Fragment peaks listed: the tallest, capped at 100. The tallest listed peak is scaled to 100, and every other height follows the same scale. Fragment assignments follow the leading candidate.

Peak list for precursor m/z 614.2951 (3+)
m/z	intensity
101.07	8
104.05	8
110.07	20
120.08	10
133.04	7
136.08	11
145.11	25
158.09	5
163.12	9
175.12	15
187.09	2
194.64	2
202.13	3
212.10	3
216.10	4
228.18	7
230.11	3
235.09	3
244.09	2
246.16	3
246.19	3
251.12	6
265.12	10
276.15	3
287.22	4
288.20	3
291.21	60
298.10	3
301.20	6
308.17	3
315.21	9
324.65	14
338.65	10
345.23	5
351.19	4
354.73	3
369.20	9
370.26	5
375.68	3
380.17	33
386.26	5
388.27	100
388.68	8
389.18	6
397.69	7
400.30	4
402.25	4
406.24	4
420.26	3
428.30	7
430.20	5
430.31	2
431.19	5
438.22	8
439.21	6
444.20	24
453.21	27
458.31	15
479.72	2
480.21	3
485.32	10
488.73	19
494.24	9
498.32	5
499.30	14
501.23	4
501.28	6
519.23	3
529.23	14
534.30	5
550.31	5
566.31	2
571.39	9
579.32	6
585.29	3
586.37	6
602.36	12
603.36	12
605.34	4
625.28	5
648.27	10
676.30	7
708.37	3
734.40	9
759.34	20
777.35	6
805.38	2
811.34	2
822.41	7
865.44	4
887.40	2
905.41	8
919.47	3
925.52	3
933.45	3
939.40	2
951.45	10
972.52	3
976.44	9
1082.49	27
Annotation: 291.21 = y1, 388.27 = y2, 194.64 = y2 2+, 603.36 = y4, 734.40 = y5, 865.44 = y6, 438.22 = y10 3+, 805.38 = y12 2+, 369.20 = b2, 529.23 = b3, 265.12 = b3 2+, 676.30 = b4, 338.65 = b4 2+, 777.35 = b5, 389.18 = b5 2+, 905.41 = b6, 453.21 = b6 2+, 976.44 = b7, 488.73 = b7 2+, 370.26 = y2-H2O, 498.32 = y3-H2O, 499.30 = y3-NH3, 351.19 = b2-H2O, 759.34 = b5-H2O, 380.17 = b5-H2O 2+, 887.40 = b6-H2O, 444.20 = b6-H2O 2+, 479.72 = b7-H2O 2+, 480.21 = b7-NH3 2+, 501.23 = a3, 212.10 = int(TQ-H2O), 216.10 = int(SQ), 230.11 = int(TQ), 298.10 = int(HC(cam)), 101.07 = imm. Q, 104.05 = imm. M, 110.07 = imm. H, 120.08 = imm. F, 133.04 = imm. C(cam), 145.11 = whole tag
ID: (itraq4)-SHC(cam)FTQAMMSQPK(itraq4) (secure)
Monoisotopic mass: 1839.8674 Da
Bonds covered: 11 of 12
Protein match: Phosphatidylethanolamine N-methyltransferase (Pemt, Q61907)
Protein positions: 68-80
Species: Mus musculus

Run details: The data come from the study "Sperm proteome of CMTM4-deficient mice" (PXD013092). Sample species: Mus musculus. Recorded for this sample: material: sperm; itraq mix: Cmtm4 knockout and wild type. The protease used was trypsin. Instrument for these spectra: Q Exactive.